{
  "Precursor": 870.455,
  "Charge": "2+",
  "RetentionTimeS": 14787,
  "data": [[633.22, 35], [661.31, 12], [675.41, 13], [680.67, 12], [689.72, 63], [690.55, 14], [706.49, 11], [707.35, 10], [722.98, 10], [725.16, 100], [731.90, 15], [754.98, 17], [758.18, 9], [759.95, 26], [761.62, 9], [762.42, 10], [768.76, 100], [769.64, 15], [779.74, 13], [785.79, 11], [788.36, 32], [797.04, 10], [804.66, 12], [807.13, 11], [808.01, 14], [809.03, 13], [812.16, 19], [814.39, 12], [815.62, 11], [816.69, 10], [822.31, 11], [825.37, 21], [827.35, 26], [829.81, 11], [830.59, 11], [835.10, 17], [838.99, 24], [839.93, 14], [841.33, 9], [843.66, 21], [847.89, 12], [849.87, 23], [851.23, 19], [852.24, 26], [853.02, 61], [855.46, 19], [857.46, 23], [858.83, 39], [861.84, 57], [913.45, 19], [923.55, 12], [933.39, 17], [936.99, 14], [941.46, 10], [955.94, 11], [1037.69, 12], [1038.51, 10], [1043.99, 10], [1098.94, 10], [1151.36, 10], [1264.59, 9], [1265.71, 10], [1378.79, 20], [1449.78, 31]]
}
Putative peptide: [TMT6plex]-ESFITTENLLASW (prob. 60%); or another sequence or form (prob. 40%)
Neutral mass: 1738.895 Da
Labelled peaks:
m/z 861.84: precursor-H2O++
m/z 933.39: y8
m/z 1037.69: b7
m/z 706.49: b4
m/z 1038.51: b7 13C
m/z 1264.59: b9

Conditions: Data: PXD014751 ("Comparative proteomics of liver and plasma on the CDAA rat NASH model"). Biological source: Rattus norvegicus. Sample conditions: strain: Han Wistar (RjHan:WI); time: 12 weeks on diet; diet: CDAA and CSAA animals mixed in one TMT plex. The proteins had been digested by trypsin. Instrument used: Orbitrap Fusion Lumos. Fragmentation used: CID. Expect fragment mass errors of up to 0.5 m/z.